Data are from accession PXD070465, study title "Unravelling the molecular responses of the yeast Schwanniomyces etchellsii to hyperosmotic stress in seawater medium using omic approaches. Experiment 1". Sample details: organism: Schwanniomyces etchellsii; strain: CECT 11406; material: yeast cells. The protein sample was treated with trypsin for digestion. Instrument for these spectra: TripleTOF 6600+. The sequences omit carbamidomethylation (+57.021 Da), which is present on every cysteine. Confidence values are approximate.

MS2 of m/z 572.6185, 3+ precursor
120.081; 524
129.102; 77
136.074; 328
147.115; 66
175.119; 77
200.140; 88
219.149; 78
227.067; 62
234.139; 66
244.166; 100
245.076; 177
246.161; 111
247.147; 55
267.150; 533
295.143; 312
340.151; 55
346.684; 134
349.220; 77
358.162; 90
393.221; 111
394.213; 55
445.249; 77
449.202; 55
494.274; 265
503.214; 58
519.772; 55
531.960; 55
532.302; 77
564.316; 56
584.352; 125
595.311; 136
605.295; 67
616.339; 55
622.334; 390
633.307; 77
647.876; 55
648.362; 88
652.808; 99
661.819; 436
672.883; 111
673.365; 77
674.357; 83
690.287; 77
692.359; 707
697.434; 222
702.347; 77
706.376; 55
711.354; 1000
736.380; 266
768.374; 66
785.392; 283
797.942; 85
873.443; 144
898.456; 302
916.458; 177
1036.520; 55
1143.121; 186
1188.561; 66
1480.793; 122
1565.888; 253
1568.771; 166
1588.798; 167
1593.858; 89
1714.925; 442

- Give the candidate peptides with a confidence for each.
  FFVGTQYHPEYLSK (near certain)

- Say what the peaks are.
  - F immonium, 120.081
- y1-H2O+, 129.102
- Y immonium, 136.074
- y1+, 147.115
- a2+, 267.150
- b2+, 295.143
- b3+, 394.213
- y10++, 633.307
- y11-H2O++, 652.808
- y11++, 661.819
- y12-H2O++, 702.347
- y12++, 711.354
- y6+, 736.380
- y7+, 873.443
- y8+, 1036.520
- b10-H2O+, 1188.561
- y13+, 1568.771

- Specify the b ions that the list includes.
  b2 and b3.

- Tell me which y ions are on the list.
  y1, y6, y7, y8, y10, y11, y12 and y13.

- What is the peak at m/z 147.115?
  Peak m/z 147.115 -> y1+: the last residue (K), charge 1+.

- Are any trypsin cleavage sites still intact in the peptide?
  No site was missed.